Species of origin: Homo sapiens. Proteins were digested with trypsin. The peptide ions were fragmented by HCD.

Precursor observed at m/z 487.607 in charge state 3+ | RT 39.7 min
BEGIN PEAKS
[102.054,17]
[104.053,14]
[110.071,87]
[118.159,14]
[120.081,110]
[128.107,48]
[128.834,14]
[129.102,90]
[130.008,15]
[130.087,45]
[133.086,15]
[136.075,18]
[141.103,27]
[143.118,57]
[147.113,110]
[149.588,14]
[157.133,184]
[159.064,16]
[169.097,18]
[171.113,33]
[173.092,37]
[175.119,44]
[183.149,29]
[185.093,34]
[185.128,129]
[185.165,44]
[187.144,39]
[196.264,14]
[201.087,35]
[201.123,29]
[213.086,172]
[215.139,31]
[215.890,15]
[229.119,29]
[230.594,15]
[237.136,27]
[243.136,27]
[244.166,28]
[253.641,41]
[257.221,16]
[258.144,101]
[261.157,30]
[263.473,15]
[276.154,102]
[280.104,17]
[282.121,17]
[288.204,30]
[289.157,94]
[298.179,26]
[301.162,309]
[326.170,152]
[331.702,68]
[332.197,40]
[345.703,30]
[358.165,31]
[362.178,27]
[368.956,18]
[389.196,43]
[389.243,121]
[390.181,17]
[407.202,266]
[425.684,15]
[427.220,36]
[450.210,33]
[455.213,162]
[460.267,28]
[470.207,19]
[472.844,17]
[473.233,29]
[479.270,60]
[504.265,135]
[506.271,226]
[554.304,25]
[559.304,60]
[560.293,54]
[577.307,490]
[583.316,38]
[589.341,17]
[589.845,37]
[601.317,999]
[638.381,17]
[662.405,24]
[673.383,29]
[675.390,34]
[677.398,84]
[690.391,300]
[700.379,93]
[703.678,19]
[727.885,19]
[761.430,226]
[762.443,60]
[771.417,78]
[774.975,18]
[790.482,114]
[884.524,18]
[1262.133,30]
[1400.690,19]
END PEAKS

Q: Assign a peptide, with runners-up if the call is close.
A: (ac)-LNHVAIAVPDLEK
Probability correct: 99%
Also possible: nothing close

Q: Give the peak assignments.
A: 147.11 (y1), 276.15 (y2), 389.24 (y3), 504.27 (y4), 601.32 (y5), 301.16 (y5 2+), 700.38 (y6), 771.42 (y7), 407.20 (b3), 506.27 (b4), 253.64 (b4 2+), 577.31 (b5), 289.16 (b5 2+), 690.39 (b6), 345.70 (b6 2+), 761.43 (b7), 129.10 (y1-H2O), 130.09 (y1-NH3), 258.14 (y2-H2O), 389.20 (b3-H2O), 128.11 (a1), 143.12 (internal VA-CO), 157.13 (internal AI-CO), 171.11 (internal VA), 185.09 (internal PD-CO), 185.13 (internal AI), 201.12 (internal DL-CO), 213.09 (internal PD), 229.12 (internal DL), 237.14 (internal HV), 326.17 (internal PDL), 455.21 (internal PDLE), 102.05 (E immonium), 110.07 (H immonium)

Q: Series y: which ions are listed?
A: y1, y2, y3, y4, y5, y6 and y7.

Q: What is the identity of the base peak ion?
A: The ion observed at m/z 601.317 is y5. It represents the last 5 residues (PDLEK), charge 1+.